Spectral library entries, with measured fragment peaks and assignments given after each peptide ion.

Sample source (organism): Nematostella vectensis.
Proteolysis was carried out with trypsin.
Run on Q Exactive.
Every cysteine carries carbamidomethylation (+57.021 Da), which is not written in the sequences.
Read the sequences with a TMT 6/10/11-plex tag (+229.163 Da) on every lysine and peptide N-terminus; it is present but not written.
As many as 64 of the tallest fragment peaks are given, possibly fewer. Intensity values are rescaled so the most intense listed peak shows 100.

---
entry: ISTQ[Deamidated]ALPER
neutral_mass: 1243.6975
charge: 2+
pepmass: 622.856
mz_values: [102.055, 110.071, 112.087, 113.071, 115.087, 116.070, 120.081, 136.075, 157.108, 158.092, 175.118, 176.159, 188.159, 199.107, 226.118, 227.102, 229.166, 230.169, 244.128, 248.180, 269.123, 287.134, 288.202, 315.258, 341.181, 343.253, 366.175, 376.275, 384.186, 389.165, 401.213, 402.291, 430.285, 497.271, 513.325, 514.297, 531.332, 585.333, 600.841, 607.847, 613.849, 632.379, 642.366, 659.372, 660.374, 687.371, 703.416, 713.402, 714.376, 730.414, 731.411, 743.235, 815.422, 816.500, 844.494, 902.455, 957.325, 966.438, 1015.538, 1042.594, 1043.537, 1069.552, 1070.591, 1086.575]
intensity_values: [5, 7, 10, 2, 3, 8, 3, 2, 3, 10, 100, 8, 9, 7, 3, 20, 2, 94, 7, 6, 5, 7, 12, 28, 7, 28, 6, 7, 58, 6, 22, 2, 9, 3, 3, 5, 8, 30, 10, 3, 11, 8, 3, 2, 46, 2, 7, 2, 6, 2, 73, 3, 9, 10, 53, 50, 4, 2, 16, 3, 3, 10, 10, 57]
ann: ["immonium E", null, "immonium R-NH3", null, null, null, null, null, "y1-H2O", "y1-NH3", "y1", null, null, "int(PE-CO)", null, "int(PE)", null, "whole tag", null, null, null, "y2-NH3", null, "a1", null, "b1", null, null, "y3-NH3", "int(STQ[Deamidated]A)", "y3", "a2", "b2", "y4-NH3", "b3-H2O", "y4", "b3", "y5", null, null, "precursor-H2O++", "a4", "b4-H2O", null, "b4", null, "a5", "b5-H2O", "y6", null, "b5", null, "y7", "a6", "b6", "y8", null, null, null, "a8", null, null, "b8", null]
Estimated probability: 0.99

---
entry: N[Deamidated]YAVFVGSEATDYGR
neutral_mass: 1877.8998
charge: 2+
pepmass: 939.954
mz_values: [102.055, 110.071, 112.087, 115.086, 120.080, 133.043, 136.075, 138.054, 140.047, 150.054, 155.081, 158.091, 164.047, 168.065, 175.118, 176.159, 182.057, 186.075, 188.159, 204.086, 212.102, 215.113, 230.169, 232.139, 248.180, 266.078, 273.211, 284.088, 289.094, 307.104, 325.115, 344.193, 345.195, 351.198, 355.193, 369.209, 376.274, 395.202, 428.132, 446.140, 469.155, 487.166, 508.258, 513.248, 531.259, 579.296, 590.185, 650.368, 678.363, 682.310, 716.331, 825.432, 924.492, 955.401, 1054.466, 1201.540, 1300.594, 1371.634, 1484.710, 1534.711, 1649.717, 1703.751, 1721.767, 1860.884]
intensity_values: [4, 12, 5, 4, 11, 6, 10, 12, 100, 12, 3, 7, 17, 26, 20, 14, 11, 5, 5, 6, 4, 3, 48, 10, 21, 14, 12, 12, 12, 37, 20, 3, 85, 5, 15, 13, 11, 47, 4, 4, 5, 4, 5, 6, 4, 13, 5, 5, 10, 6, 3, 13, 5, 6, 5, 8, 4, 5, 7, 38, 4, 3, 13, 4]
ann: ["immonium E", null, "immonium R-NH3", null, "immonium F", null, "immonium Y", null, null, null, null, "y1-NH3", null, null, "y1", null, null, null, null, null, null, "y2-NH3", "whole tag", "y2", null, null, null, null, null, null, null, null, "b1", null, null, null, null, "y3", null, null, null, null, "b2", null, null, "b3", null, "a4", "b4", "y6", null, "b5", "b6", "y9", "y10", "y11", null, "y13", "b12", "y14", null, null, null, null]
Estimated probability: 0.99